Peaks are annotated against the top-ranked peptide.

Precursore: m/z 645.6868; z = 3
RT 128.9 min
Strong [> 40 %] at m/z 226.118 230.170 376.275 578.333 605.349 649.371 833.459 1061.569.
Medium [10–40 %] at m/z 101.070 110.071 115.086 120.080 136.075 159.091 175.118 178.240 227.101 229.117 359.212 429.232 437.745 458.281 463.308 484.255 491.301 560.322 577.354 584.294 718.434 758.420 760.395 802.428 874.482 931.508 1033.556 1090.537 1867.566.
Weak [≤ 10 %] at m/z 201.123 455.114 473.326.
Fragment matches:
y1+: 376.275
y2+: 491.301
y3+: 578.333
y4+: 649.371
y6+: 874.482
y6++: 437.745
b1+: 359.212
b2+: 458.281
b3+: 605.349
b4+: 718.434
b5+: 833.459
b7+: 1061.569
y3-H2O+: 560.322
y6-NH3++: 429.232
a3+: 577.354
internal ID-CO: 201.123
internal PQ: 226.118
internal ID: 229.117
imm(Q): 101.070
imm(F): 120.080
whole tag: 230.170
Best match: [TMT6plex]-EVFIDIDPQASDK[TMT6plex] (0.99)
Elemental formula: C81[13C]8H141N17[15N]2O28; Theoretical neutral mass: 1934.0403 Da; Mass error: -0.9 ppm; Matched intensity: 74%; Cleavages seen: 10 of 12; Species: Felis catus; Precursor neutral mass: 1934.039 Da

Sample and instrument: The sample is from Felis catus. Sample details: material: kidney cortex. Protease: trypsin. Acquisition was done on Orbitrap Fusion Lumos.